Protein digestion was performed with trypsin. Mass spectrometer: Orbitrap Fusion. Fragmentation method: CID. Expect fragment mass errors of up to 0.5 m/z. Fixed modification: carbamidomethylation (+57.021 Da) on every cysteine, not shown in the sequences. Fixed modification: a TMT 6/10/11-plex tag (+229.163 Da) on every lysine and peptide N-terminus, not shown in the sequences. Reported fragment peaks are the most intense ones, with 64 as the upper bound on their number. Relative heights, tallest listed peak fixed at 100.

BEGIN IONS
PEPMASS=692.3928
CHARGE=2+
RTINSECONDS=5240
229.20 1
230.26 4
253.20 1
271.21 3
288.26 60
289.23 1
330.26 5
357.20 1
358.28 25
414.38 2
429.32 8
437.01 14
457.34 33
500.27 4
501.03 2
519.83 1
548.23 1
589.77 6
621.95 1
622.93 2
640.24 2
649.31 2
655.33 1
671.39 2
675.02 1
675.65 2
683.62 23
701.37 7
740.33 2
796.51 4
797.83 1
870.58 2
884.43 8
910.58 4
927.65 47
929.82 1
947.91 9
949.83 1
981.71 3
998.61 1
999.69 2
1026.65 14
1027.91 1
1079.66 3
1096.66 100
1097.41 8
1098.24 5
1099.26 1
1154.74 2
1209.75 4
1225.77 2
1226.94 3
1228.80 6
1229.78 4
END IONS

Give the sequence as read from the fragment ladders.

A precursor at m/z 692.3928 with charge 2+ means a neutral mass of 1382.771 Da.

y series, read from the C-terminus, beginning at water plus a proton (19.018):
y2 288.26: +269.24 = a mass that would fit L/I + R
y? 701.37: +413.11 = a gap, not read here
y? 927.65: +226.28 = a mass that would fit E + P, or L/I + L/I
y? 1026.65: +99.00 = V
From the final y ion to the whole peptide (MH+): 357.13 = Q with the terminal +229.16

b series | from N-terminus | start H+ (1.007):
b1 358.28: +357.27 = Q with the terminal +229.16
b2 457.34: +99.06 = V
b? 796.51: +339.17 = a gap, not read here
b? 910.58: +114.07 = N
b? 981.71: +71.13 = A
b? 1096.66: +114.95 = D
b? 1209.75: +113.09 = L/I
From: last b ion; to: whole peptide (MH+ - H2O); difference: 156.02 = R

Given the precursor mass, the b ion at 796.51 and the y ion at 701.37 break bonds that are 113.09 apart: L/I

The steps fix QV{226.28}LNADLR, where a mass stands for residues that they leave open. Each L may be isoleucine.

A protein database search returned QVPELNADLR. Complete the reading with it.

226.28 = PE (calculated 226.095)
The whole peptide comes to 1382.772 Da, against 1382.771 measured.

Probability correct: 99%
Marked peaks: 1096.66 b8, 288.26 y2, 927.65 y8, 457.34 b2, 358.28 b1, 683.62 p-18^2, 1026.65 y9, 429.32 a2, 701.37 y6, 330.26 a1, 796.51 b5, 1209.75 b9, 910.58 b6, 1079.66 b8-17, 981.71 b7, 271.21 y2-17